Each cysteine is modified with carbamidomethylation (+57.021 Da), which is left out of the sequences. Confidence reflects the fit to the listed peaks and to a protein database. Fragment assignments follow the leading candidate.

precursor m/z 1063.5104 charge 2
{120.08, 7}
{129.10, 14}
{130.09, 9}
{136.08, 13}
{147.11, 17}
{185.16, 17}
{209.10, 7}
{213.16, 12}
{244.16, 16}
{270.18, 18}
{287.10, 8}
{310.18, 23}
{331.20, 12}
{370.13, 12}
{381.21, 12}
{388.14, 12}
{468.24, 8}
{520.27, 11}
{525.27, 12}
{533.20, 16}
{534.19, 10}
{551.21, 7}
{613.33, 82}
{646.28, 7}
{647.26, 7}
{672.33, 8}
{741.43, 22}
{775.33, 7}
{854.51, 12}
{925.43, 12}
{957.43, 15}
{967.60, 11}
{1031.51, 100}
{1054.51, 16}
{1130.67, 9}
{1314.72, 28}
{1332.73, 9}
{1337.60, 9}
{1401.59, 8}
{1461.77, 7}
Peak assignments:
* 147.11 = y1+ +K
* 310.18 = y2+ +Y
* 381.21 = y3+ +A
* 468.24 = y4+ +S
* 525.27 = y5+ +G
* 672.33 = y6+ +F
* 1401.59 = y13+
* 957.43 = y18++
* 213.16 = b2+ +IV
* 270.18 = b3+ +G
* 129.10 = y1-H2O+
* 130.09 = y1-NH3+
* 1337.60 = y13-CH4SO+
* 925.43 = y18-CH4SO++
* 185.16 = a2+
* 1031.51 = prec-CH4SO++
* 1054.51 = prec-H2O++
* 120.08 = immonium F
* 136.08 = immonium Y
Peptide call: IVGLDQVTGM(ox)TETAFGSAYK and a sodium ion in place of a proton (+21.982 Da), position not fixed by the fragments, 40%
Neutral mass: 2125.006 Da

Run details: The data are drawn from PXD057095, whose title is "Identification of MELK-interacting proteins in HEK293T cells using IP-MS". Source organism: Homo sapiens. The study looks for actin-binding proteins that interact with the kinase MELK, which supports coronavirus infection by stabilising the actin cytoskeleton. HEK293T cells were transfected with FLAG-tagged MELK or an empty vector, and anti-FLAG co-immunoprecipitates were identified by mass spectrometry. The sample: strain: HEK293T; material: cell lysate; extract: anti-FLAG immunoprecipitate, 3×FLAG peptide eluate; time: 48 h after transfection. The protease here was trypsin. Mass spectrometer: Q Exactive HF. Fragmentation method: HCD.